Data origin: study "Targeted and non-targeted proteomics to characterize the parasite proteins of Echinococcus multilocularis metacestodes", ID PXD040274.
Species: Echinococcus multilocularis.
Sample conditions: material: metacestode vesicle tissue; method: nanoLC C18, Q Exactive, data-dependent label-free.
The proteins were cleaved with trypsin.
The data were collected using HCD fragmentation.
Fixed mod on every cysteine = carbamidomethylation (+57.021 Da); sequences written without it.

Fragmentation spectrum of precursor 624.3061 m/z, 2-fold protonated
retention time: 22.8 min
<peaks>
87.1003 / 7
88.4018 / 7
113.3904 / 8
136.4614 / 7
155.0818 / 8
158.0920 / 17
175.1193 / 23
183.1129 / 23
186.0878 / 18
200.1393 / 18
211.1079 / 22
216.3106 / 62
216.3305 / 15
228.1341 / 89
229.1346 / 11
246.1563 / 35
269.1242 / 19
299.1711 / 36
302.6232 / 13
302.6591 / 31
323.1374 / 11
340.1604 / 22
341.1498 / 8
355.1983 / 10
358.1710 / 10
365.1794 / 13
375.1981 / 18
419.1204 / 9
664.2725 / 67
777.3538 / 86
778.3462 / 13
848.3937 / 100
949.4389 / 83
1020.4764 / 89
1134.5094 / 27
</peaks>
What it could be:
- INATAICEEAR	firm
Modified residues: only the fixed ones
Explained intensity: 72%
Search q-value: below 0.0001
Species: Echinococcus multilocularis
Order not shown by the fragments: C7-E8
Labelled peaks: 158.0920 is y1-NH3; 175.1193 is y1; 186.0878 is int(NA); 200.1393 is a2; 211.1079 is b2-NH3; 228.1341 is b2; 246.1563 is y2; 299.1711 is b3; 358.1710 is y3-NH3; 375.1981 is y3; 419.1204 is int(CEE); 664.2725 is y5; 777.3538 is y6; 848.3937 is y7; 949.4389 is y8; 1020.4764 is y9; 1134.5094 is y10